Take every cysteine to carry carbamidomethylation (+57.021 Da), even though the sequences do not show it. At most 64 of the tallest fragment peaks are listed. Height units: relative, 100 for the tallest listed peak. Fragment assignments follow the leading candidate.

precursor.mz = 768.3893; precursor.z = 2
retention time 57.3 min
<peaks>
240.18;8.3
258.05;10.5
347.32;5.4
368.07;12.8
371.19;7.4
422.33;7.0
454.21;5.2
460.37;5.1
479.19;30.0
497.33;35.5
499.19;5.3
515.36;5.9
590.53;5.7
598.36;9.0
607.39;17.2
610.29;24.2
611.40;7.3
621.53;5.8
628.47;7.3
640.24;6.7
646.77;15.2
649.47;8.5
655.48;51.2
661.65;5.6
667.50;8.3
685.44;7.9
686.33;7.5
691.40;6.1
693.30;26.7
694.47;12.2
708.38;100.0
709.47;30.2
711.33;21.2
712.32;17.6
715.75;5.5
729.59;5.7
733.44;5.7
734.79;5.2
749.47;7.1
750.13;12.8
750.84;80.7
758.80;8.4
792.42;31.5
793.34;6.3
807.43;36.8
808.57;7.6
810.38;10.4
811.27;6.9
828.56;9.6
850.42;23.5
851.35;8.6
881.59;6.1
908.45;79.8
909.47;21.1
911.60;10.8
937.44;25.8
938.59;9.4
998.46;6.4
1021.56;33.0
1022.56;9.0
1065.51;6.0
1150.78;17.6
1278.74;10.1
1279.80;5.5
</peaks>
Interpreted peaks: 422.33: y3, 479.19: y4, 607.39: y5, 708.38: y6, 807.43: y7, 908.45: y8, 1021.56: y9, 1150.78: y10, 1278.74: y11, 258.05: b2, 691.40: y6-NH3, 240.18: b2-H2O, 368.07: b3-H2O, 497.33: b4-H2O, 610.29: b5-H2O, 711.33: b6-H2O, 810.38: b7-H2O, 709.47: y6 M+1, 808.57: y7 M+1, 811.27: b7-H2O M+1, 909.47: y8 M+1, 1022.56: y9 M+1, 1279.80: y11 M+1
Proposed peptide: EQQELTVTQGFQK
Chance of being right: 0.99
Modifications: none; Precursor mass error: +0.9 ppm; Backbone bonds with an ion: 9 of 12; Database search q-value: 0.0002; Protein: Membrane protein insertase YidC (yidC, Q1CVG1); Taxon: Myxococcus xanthus; Observed mass: 1534.764 Da; Residues whose order the peaks leave open: E1-Q2, F11-K13

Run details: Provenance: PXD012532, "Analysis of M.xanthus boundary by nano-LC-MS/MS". Origin (species): Myxococcus xanthus DK 1622. The sample: strain: DK1622; material: colony cells from interaction zone; medium: CTT agar (1.5%); pairing: wild type with wild type (non-boundary); genotype: wild type. The peptides come from proteins digested with trypsin. Peptides were fragmented with CID and the spectra were recorded on LTQ Orbitrap Velos. Fragment tolerance: 0.5 m/z.